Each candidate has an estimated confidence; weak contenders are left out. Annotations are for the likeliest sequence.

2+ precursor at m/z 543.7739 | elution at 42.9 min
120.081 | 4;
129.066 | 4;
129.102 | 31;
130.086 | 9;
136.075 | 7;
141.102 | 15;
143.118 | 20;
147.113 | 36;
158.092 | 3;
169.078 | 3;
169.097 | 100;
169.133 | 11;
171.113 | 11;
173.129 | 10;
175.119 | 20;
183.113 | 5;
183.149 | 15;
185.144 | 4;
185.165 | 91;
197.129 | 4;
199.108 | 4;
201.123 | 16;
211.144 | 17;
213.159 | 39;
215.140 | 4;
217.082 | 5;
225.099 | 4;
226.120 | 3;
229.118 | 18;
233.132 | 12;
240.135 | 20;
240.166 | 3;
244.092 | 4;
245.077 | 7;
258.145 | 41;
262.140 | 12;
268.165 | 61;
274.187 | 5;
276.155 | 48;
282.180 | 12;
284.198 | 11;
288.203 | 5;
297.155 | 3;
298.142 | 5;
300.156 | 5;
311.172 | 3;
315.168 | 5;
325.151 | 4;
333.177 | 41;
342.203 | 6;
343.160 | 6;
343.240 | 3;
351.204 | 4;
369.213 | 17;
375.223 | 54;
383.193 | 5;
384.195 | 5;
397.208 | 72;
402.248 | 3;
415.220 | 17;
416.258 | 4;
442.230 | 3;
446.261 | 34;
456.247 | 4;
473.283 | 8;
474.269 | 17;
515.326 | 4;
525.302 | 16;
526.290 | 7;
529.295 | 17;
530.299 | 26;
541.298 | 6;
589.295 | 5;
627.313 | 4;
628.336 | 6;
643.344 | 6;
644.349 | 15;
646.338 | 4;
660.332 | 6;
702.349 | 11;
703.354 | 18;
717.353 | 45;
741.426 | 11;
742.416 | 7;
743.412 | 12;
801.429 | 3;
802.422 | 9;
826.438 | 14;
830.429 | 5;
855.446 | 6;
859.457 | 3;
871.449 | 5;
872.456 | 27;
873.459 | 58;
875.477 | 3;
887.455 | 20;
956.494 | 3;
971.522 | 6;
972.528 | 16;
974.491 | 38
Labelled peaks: {"y1+": 175.12, "y4+": 402.25, "y5+": 515.33, "y7+": 741.43, "y9+": 971.52, "b2+": 245.08, "y1-NH3+": 158.09, "a2+": 217.08}
Peptide: DETPELGVAR (0.90)
Modifications: none
Chemical formula: C45H75N13O18
Calculated monoisotopic mass: 1085.5353 Da
Precursor error: -1.9 ppm
Explained intensity: 4%
Bonds covered: 6 of 9
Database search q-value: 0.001
Taxon: Cupriavidus metallidurans
Likely co-fragmented peptide: IVEVNPVGEK/2 at m/z 542.31, with y1+ 147.11, b2+ 213.16, y2+ 276.16, y3+ 333.18, b3+ 342.20, y5+ 529.30, y6+ 643.34, y7+ 742.42, y8+ 871.45

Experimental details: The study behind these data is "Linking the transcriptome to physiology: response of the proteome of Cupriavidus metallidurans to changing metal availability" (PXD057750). Sampled organism(s): Cupriavidus metallidurans CH34. Sample details: medium: Tris-buffered mineral salt medium with sodium gluconate. Digest: trypsin. Instrument used: Orbitrap Exploris 480. Fragmentation used: HCD.